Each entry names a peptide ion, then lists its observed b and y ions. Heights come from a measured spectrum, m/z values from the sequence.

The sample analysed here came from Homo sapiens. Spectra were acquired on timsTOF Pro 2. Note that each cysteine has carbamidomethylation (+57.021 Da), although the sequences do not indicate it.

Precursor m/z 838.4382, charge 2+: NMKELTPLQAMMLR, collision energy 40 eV
374.186	72	b3
419.243	92	y3
503.228	69	b4
550.284	75	y4
616.312	100	b5
621.321	38	y5
717.360	89	b6
749.380	15	y6
927.497	43	b8
959.516	97	y8
1060.564	40	y9
1126.593	14	b10
1173.648	81	y10
1302.691	85	y11
1430.786	15	y12

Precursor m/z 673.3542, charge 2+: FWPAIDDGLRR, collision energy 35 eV
331.220	100	y2
334.155	52	b2
431.208	86	b3
444.304	15	y3
501.326	50	y4
616.353	30	y5
731.379	35	y6
1012.553	33	y9
1171.589	15	b10

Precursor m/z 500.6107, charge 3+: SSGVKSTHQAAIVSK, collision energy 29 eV
234.145	10	y2
331.161	35	b4
333.213	39	y3
358.719	36	y7^2+
392.701	36	b8^2+
427.248	28	y8^2+
446.297	52	y4
456.730	100	b9^2+
459.256	56	b5
477.772	21	y9^2+
492.249	73	b10^2+
517.334	69	y5
521.288	31	y10^2+
527.767	51	b11^2+
546.288	27	b6
584.309	21	b12^2+
585.336	42	y11^2+
588.372	69	y6
647.336	25	b7
663.380	23	y13^2+
716.430	45	y7
784.395	22	b8
853.489	25	y8
1169.664	10	y11

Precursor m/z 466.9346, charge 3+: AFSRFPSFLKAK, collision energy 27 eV
218.150	38	y2
305.161	100	b5^2+
346.245	16	y3
459.329	27	y4
462.246	32	b4
590.846	38	y10^2+
591.327	30	b10^2+
606.397	58	y5
609.314	43	b5
626.846	33	b11^2+
664.380	25	y11^2+
693.429	25	y6
793.399	59	b7

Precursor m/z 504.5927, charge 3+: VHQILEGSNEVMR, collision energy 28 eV
365.193	48	b3
405.228	85	y3
478.277	100	b4
534.270	52	y4
591.361	23	b5
648.313	44	y5
720.404	27	b6

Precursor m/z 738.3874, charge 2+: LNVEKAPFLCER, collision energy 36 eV
228.134	100	b2
456.245	76	b4
821.397	10	y6
892.435	43	y7
1020.530	10	y8
1149.572	21	y9

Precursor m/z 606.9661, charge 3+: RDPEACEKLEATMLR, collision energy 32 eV
481.279	29	y8^2+
498.231	26	b4
520.291	51	y4
550.264	74	b9^2+
569.268	26	b5
591.328	64	y5
614.785	92	b10^2+
625.815	100	y10^2+
720.371	58	y6
729.298	11	b6
833.455	48	y7
858.341	11	b7
961.550	56	y8

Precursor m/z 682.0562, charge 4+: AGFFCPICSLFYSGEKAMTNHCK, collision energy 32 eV
276.134	22	b3
307.143	74	y2
423.203	14	b4
444.202	81	y3
495.236	24	y8^2+
558.245	22	y4
583.233	67	b5
588.268	35	y10^2+
631.784	100	y11^2+
659.293	33	y5
680.286	23	b6
713.316	76	y12^2+
786.850	57	y13^2+
790.333	22	y6
793.370	27	b7
843.392	53	y14^2+
861.371	48	y7
886.908	26	y15^2+
966.924	24	y16^2+
968.442	11	b17^2+
1023.466	21	y17^2+
1040.433	27	b9
1071.992	11	y18^2+
1152.007	56	y19^2+
1153.517	11	b10
1175.530	13	y10
1262.562	54	y11

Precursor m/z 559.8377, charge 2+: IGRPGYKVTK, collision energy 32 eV
248.160	47	y2
327.214	69	b3
347.229	18	y3
475.324	34	y4
481.288	22	b5
638.387	20	y5
644.352	70	b6
695.409	23	y6
772.446	100	b7
792.461	18	y7
871.515	39	b8
972.562	18	b9
1005.584	27	y9